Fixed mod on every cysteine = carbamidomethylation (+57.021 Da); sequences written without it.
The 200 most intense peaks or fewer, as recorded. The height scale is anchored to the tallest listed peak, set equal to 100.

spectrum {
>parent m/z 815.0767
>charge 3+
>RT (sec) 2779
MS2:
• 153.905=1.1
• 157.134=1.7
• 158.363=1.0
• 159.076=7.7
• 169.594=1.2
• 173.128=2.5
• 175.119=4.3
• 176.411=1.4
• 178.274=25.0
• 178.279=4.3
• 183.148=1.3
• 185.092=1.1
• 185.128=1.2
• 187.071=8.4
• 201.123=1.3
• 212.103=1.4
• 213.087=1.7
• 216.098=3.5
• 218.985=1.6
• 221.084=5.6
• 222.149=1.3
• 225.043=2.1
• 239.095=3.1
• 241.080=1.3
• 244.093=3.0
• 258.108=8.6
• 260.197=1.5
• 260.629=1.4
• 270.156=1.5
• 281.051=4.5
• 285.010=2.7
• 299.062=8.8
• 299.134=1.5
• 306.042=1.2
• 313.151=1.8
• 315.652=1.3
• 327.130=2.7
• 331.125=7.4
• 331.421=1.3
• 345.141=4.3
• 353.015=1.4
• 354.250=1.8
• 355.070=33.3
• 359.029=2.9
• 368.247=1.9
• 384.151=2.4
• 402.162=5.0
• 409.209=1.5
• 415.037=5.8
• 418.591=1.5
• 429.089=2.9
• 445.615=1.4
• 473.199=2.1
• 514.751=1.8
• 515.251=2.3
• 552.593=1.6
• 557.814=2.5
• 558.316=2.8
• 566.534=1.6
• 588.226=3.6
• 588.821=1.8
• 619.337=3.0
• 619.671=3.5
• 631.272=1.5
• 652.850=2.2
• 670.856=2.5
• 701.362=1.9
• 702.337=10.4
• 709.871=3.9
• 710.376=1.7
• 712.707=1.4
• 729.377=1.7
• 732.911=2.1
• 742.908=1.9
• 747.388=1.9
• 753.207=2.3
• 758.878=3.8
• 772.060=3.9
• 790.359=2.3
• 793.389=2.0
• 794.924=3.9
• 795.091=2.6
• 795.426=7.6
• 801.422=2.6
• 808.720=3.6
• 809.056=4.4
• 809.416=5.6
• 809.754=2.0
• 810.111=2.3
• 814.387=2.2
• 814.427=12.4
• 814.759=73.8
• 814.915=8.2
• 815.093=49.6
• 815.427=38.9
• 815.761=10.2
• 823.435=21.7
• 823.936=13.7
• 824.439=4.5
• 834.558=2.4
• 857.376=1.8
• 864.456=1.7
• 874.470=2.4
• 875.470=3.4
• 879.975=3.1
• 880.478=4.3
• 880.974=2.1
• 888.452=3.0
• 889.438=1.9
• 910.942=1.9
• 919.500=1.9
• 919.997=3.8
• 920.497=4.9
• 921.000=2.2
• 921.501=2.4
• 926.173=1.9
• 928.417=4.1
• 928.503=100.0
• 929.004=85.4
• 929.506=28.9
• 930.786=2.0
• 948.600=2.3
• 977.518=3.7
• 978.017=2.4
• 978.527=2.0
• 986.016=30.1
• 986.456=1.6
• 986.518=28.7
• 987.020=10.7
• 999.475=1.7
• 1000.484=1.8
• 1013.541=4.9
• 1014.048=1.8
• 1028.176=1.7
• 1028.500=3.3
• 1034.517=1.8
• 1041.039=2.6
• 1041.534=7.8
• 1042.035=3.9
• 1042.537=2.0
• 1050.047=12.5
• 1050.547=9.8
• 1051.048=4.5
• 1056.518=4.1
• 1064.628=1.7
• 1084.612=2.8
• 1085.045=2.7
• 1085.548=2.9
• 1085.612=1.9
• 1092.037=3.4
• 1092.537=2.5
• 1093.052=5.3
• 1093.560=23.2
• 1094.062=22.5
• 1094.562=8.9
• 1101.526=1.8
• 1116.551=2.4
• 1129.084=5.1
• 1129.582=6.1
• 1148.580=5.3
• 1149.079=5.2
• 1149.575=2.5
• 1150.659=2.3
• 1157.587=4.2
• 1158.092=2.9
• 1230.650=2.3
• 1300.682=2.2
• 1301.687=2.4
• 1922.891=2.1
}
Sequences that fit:
1. DAASQDPIGGLNQASGTSLSEIRR (confident)
Molecular formula: C99H167N33O39 | Theoretical neutral mass: 2442.2099 Da | Error: -0.7 ppm | Cleavages seen: 12 of 23 | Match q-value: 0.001 | Source protein: Minichromosome maintenance protein 5 (MCM5, P29496) | Measured neutral mass: 2442.208 Da
Marked peaks: y1 = 175.119, y11 2+ = 588.821, y12 2+ = 652.850, y13 2+ = 709.871, y15 2+ = 794.924, y16 2+ = 823.435, y17 2+ = 879.975, y18 2+ = 928.503, y19 2+ = 986.016, y20 2+ = 1050.047, y21 2+ = 1093.560, y21 3+ = 729.377, y22 2+ = 1129.084, b2 = 187.071, b3 = 258.108, b4 = 345.141, b5 = 473.199, b6 = 588.226, y13-NH3 2+ = 701.362, y18-H2O 2+ = 919.500, y18-NH3 2+ = 919.997, y20-H2O 2+ = 1041.039, y20-NH3 2+ = 1041.534, y21-NH3 2+ = 1085.045, b4-H2O = 327.130, a2 = 159.076, internal-SL-CO = 173.128, internal-DP-CO = 185.092, internal-SL = 201.123, internal-DP = 213.087, internal-SQ = 216.098, internal-QD = 244.093, internal-SQD = 331.125, internal-ASQD = 402.162, y13 2+ isotope = 710.376, y16 2+ isotope = 823.936, y16 2+ 2nd isotope = 824.439, y17 2+ isotope = 880.478, y17 2+ 2nd isotope = 880.974, y18-NH3 2+ isotope = 920.497, y18-NH3 2+ 2nd isotope = 921.000, y18-NH3 2+ 3rd isotope = 921.501, y18 2+ isotope = 929.004, y18 2+ 2nd isotope = 929.506, y19 2+ isotope = 986.518, y19 2+ 2nd isotope = 987.020, y20-NH3 2+ isotope = 1042.035, y20-NH3 2+ 2nd isotope = 1042.537, y20 2+ isotope = 1050.547, y20 2+ 2nd isotope = 1051.048, y21-NH3 2+ isotope = 1085.548, y21 2+ isotope = 1094.062, y21 2+ 2nd isotope = 1094.562, y22 2+ isotope = 1129.582

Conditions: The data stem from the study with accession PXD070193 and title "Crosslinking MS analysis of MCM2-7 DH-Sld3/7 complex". Organism of origin: Saccharomyces cerevisiae. The proteins underwent trypsin digestion. Spectrometer: Orbitrap Fusion Lumos.